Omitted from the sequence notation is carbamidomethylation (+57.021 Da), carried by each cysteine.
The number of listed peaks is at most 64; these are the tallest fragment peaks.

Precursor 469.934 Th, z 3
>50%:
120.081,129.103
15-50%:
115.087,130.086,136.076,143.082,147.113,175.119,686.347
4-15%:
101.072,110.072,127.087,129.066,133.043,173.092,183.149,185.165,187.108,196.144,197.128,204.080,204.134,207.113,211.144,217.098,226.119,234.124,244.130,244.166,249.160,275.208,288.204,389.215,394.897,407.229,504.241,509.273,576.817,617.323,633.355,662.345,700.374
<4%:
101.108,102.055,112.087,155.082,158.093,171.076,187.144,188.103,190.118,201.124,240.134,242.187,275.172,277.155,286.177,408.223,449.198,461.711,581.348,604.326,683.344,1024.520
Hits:
1. [+43.0058]-VLKEYKDVDKK (confidence 99%)
Modified residues: carbamylation on the N-terminus
Chemical formula: C63H106N16O20
Theoretical neutral mass: 1406.7769 Da
Species: Homo sapiens
Neutral mass: 1406.780 Da
Annotation:
147.11: y1
275.21: y2
604.33: y5
1024.52: y8
576.82: y9++
633.36: y10++
143.08: b1
129.10: y1-H2O
130.09: y1-NH3
187.11: y3-NH3++
115.09: a1
101.11: imm. K
102.06: imm. E
136.08: imm. Y

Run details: This one is from Homo sapiens. Sample details: material: lung tissue; clinical group: lung squamous cell carcinoma tumor; method: label-free LC-MS/MS, Q Exactive, basic reversed-phase fractionation; fraction: bRPLC fraction 06. Digestion was done with trypsin. The peptide ions were fragmented by HCD.